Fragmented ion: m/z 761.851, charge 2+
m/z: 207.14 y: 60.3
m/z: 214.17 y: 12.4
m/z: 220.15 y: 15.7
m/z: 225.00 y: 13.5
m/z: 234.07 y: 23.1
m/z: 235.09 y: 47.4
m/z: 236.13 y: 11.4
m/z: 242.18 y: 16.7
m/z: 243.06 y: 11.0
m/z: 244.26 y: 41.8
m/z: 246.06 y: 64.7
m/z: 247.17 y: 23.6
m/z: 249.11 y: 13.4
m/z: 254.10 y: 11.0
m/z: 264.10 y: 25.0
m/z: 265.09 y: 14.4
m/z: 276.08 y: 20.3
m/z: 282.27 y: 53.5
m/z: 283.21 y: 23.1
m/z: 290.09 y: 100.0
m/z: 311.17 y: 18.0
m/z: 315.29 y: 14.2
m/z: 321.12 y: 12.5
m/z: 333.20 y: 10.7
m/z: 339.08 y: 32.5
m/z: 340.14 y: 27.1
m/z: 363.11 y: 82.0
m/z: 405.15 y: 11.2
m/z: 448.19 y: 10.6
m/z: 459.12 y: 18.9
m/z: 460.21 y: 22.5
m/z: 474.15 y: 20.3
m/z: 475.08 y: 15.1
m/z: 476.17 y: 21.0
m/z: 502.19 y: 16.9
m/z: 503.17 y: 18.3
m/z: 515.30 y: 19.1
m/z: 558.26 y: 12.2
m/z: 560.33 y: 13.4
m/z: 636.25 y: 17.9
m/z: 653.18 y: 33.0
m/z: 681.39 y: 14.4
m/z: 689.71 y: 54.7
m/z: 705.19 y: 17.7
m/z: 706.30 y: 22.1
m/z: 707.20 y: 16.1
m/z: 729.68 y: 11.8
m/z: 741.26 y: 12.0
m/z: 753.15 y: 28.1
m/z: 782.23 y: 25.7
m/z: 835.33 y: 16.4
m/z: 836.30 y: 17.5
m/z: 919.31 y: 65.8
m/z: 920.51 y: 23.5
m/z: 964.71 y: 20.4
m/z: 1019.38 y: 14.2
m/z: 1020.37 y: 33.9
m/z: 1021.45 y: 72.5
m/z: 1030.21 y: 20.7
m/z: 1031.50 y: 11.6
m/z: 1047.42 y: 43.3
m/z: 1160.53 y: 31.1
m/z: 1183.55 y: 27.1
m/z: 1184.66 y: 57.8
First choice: SFQIQHETFDDR
Estimated confidence: almost certain
Chemical formula: C66H95N19O23 | Share of listed intensity explained: 37% | Cleavages seen: 8 of 11 | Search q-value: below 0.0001 | Source protein: NDP-glycosyltransferase YjiC (yjiC, O34539) | Location: 185-196 | Order taken from the database: S1-F2, T8-F9, D11-R12
Peak labels: 290.09 = y2, 363.11 = b3, 919.31 = y7, 207.14 = a2, 235.09 = b2, 1047.42 = y8, 653.18 = y5, 1160.53 = y9, 782.23 = y6, 920.51 = y7 isotope, 460.21 = y7++, 476.17 = b4, 459.12 = b4-NH3, 636.25 = y5-NH3, 741.26 = b6, 405.15 = y3, 448.19 = a4

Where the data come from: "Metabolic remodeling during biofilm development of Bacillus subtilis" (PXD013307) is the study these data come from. Derived from Bacillus subtilis subsp. subtilis NCIB 3610 = ATCC 6051 = DSM 10. Recorded for this sample: strain: NCIB 3610; material: pellicle biofilm cells; time: 32 h. Digestion was done with trypsin. Acquired with HCD fragmentation. Fragment masses are of low resolution, good to about 0.5 m/z.